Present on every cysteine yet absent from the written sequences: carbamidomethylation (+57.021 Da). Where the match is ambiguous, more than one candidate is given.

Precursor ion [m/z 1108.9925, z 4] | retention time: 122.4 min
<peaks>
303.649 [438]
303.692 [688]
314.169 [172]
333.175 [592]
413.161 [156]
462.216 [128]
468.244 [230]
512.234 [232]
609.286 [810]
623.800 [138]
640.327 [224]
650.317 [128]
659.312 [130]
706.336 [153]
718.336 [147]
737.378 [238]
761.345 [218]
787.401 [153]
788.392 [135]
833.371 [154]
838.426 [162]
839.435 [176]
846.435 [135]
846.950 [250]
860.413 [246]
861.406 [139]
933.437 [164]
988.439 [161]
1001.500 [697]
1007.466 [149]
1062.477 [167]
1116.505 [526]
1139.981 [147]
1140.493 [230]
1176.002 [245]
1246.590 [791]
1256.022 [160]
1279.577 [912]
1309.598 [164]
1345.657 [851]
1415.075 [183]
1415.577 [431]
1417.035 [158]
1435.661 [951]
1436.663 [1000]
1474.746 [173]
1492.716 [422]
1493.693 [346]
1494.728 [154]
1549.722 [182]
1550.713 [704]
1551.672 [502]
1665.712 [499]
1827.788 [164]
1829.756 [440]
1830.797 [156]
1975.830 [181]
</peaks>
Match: AIETAGYKPGEEVFLGFDCASSEFYDNGVYDYTKFEGEK (90%)
Mods: only the fixed ones
Error: -6.2 ppm
Intensity explained: 53%
From protein: Enolase (eno, Q8DTS9)
Location: 225-263
Measured neutral mass: 4431.941 Da
Stretches of unproven order: A1-E3, T4-Y7, K8-E12, L15-F24, Y25-D26, G28-V29, G37-K39
Matched peaks: 333.175 = y3, 462.216 = y4, 609.286 = y5, 737.378 = y6, 838.426 = y7, 1001.500 = y8, 1116.505 = y9, 1279.577 = y10, 1435.661 = y12, 718.336 = y12²⁺, 1549.722 = y13, 1827.788 = y15, 314.169 = b3, 706.336 = b7, 1246.590 = b12, 623.800 = b12²⁺, 1345.657 = b13, 1492.716 = b14, 468.244 = b5-H2O, 413.161 = internal PGEE, 512.234 = internal PGEEV, 1436.663 = y12 iso1

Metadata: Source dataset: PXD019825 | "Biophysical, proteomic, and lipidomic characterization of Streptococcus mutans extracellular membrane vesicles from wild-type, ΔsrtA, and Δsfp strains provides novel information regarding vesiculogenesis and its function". Sample species: Streptococcus mutans serotype C. Experimental condition: material: cytoplasmic membrane; medium: Terleckyj defined medium; genotype: wild type. For digestion, trypsin was used. The spectra were recorded on Q Exactive HF.